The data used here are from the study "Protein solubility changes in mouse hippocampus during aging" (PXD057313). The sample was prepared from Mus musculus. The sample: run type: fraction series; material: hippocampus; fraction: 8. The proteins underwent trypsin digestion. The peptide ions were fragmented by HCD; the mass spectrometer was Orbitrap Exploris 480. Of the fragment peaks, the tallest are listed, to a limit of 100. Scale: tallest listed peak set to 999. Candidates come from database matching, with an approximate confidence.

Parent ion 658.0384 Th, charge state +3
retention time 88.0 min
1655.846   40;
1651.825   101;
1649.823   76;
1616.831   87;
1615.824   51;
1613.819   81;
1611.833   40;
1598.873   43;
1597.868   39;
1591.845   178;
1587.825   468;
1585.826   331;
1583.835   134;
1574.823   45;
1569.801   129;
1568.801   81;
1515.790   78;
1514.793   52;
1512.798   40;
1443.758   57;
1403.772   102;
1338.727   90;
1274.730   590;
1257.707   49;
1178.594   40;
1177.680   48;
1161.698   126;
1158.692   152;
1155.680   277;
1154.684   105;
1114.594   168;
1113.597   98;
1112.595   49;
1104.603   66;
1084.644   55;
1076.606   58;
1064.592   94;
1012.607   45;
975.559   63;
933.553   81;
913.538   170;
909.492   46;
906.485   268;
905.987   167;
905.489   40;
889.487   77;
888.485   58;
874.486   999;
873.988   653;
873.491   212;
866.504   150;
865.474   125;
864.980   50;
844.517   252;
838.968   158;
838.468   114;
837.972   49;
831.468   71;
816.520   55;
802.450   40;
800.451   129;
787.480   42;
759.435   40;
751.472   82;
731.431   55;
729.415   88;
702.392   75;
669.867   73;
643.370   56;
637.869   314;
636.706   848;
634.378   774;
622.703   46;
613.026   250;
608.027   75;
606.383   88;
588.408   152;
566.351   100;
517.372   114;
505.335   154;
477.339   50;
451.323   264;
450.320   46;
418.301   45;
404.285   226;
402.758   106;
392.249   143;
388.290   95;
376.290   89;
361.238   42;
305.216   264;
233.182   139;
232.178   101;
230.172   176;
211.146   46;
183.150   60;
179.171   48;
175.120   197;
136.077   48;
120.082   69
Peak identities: 175.120 is y1 +R, 361.238 is y3(2+) +NK[+304.2071], 1338.727 is y8, 669.867 is y8(2+), 392.249 is b1 +[+304.2071]-S, 505.335 is b2 +L, 634.378 is b3 +E, 731.431 is b4 +P, 844.517 is b5 +L, 975.559 is b6 +M, 1104.603 is b7 +E, 933.553 is y5-CH4SO, 1064.592 is y6-CH4SO, 1177.680 is y7-CH4SO, 1274.730 is y8-CH4SO, 637.869 is y8-CH4SO(2+), 1403.772 is y9-CH4SO, 477.339 is a2, 606.383 is a3, 816.520 is a5, 1076.606 is a7, 636.706 is parent-CH4SO(3+), 305.216 is tag ion
Top hit: [+304.2071]-SLEPLMEM[+15.9949]NK[+304.2071]R
Estimated confidence: 0.90
Mods: a TMTpro tag on the N-terminus, oxidation on M8 and a TMTpro tag on K10; Formula: C72[13C]14H148N18[15N]4O25S2; Calculated monoisotopic mass: 1971.0778 Da; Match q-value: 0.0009; Species: Mus musculus; Precursor neutral mass: 1971.093 Da